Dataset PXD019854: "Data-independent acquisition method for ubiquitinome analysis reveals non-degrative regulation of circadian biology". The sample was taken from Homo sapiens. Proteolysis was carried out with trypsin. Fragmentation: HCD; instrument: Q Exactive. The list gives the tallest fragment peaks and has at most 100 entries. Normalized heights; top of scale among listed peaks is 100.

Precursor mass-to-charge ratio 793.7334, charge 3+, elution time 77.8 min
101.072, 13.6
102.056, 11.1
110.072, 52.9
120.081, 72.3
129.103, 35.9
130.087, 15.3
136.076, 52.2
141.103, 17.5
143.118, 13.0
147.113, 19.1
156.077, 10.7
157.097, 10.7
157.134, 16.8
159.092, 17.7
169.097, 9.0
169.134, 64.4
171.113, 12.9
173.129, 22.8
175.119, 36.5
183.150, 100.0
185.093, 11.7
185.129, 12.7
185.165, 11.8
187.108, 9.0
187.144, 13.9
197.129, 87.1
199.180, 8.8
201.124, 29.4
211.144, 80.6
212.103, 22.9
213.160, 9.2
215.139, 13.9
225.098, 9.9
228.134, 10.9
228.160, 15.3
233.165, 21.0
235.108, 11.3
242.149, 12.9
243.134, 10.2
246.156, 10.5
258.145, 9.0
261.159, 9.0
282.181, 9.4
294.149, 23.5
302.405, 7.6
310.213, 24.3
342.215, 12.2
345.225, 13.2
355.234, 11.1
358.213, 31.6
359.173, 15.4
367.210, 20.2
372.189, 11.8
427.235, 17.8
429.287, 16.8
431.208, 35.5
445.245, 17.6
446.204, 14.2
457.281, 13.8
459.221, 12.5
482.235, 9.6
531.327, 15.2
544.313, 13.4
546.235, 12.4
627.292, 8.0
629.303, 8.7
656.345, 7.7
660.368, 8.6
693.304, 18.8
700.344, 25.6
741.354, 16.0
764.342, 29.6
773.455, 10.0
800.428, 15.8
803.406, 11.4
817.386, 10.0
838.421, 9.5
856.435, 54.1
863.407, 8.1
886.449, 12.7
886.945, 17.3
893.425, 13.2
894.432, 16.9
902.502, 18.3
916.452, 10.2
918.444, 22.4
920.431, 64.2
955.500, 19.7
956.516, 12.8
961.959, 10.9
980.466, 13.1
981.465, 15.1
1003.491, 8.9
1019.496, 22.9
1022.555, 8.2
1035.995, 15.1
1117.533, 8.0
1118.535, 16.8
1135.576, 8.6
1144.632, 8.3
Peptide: VPLFSPNFSEK[GG]VGVAFDHM[Oxidation]K
Confidence: very high
Mods: a diglycine remnant of ubiquitin on K11 and oxidation on M19; Molecular formula: C109H163N27O31S; Calculated monoisotopic mass: 2378.1729 Da; Share of listed intensity explained: 49%; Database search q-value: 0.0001; Species: Homo sapiens; Measured neutral mass: 2378.178 Da; Order not shown by the fragments: V1-P2, P6-K11
Identified fragments: 197.129 = b2 | 120.081 = Imm-F | 169.134 = a2 | 920.431 = y8 | 856.435 = y8-CH4SO | 110.072 = Imm-H | 129.103 = y1-H2O | 431.208 = y3 | 358.213 = int. PLF | 764.342 = y6 | 700.344 = y6-CH4SO | 310.213 = b3 | 294.149 = y2 | 1019.496 = y9 | 918.444 = y15^2 | 367.210 = y3-CH4SO | 955.500 = y9-CH4SO | 147.113 = y1 | 693.304 = y5 | 445.245 = int. PLFS | 886.945 = y15-CH4SO^2 isotope | 429.287 = a4 | 359.173 = int. PNF | 130.087 = y1-NH3 | 446.204 = int. FSPN | 457.281 = b4 | 544.313 = b5 | 886.449 = y15-CH4SO^2 | 459.221 = int. SEK[GG] | 546.235 = y4 | 102.056 = Imm-E | 228.134 = int. GVA | 961.959 = y16^2 | 817.386 = int. PNFSEK[GG] | 482.235 = y4-CH4SO | 629.303 = y5-CH4SO | 863.407 = y7 | 656.345 = int. PLFSPN